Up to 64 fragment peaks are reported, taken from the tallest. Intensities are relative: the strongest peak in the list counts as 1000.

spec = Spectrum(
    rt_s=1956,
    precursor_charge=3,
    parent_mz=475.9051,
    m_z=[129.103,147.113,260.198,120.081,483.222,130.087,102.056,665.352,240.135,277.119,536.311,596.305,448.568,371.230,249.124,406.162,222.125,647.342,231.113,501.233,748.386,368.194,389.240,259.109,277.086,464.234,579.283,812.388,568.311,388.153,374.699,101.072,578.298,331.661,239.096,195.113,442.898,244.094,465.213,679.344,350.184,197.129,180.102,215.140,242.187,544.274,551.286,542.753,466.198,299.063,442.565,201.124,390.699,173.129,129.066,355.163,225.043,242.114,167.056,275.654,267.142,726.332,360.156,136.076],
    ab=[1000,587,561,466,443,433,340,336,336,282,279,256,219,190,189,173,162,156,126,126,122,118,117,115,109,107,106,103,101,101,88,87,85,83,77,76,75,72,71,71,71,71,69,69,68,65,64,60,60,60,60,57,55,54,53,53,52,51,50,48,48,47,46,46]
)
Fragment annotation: 147.113 [y1+ +K], 260.198 [y2+ +I], 389.240 [y3+ +E], 536.311 [y4+ +F], 665.352 [y5+ +E], 812.388 [y6+ +M[+15.9949]], 501.233 [b4+], 129.103 [y1-H2O+], 130.087 [y1-NH3+], 242.187 [y2-H2O+], 371.230 [y3-H2O+], 647.342 [y5-H2O+], 748.386 [y6-CH4SO+], 240.135 [b2-H2O+], 368.194 [b3-H2O+], 483.222 [b4-H2O+], 242.114 [b4-H2O++], 596.305 [b5-H2O+], 102.056 [a1+], 244.094 [QD internal], 249.124 [EF-CO internal], 259.109 [EF-H2O internal], 277.086 [M[+15.9949]E internal], 277.119 [EF internal], 388.153 [EFE-H2O internal], 406.162 [EFE internal], 101.072 [immonium Q], 120.081 [immonium F]
Plausible peptides:
  EKQDLM[+15.9949]EFEIK [0.99]
PTMs: oxidation on M6
Elemental formula: C62H100N14O22S
Calculated monoisotopic mass: 1424.6857 Da
Intensity explained: 73%
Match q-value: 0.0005
Precursor neutral mass: 1424.693 Da
Stretches of unproven order: E1-D4

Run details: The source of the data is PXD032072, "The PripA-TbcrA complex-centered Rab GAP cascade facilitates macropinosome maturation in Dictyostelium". The sample is from Dictyostelium discoideum. Protein cleavage by trypsin. Acquired on Q Exactive with HCD.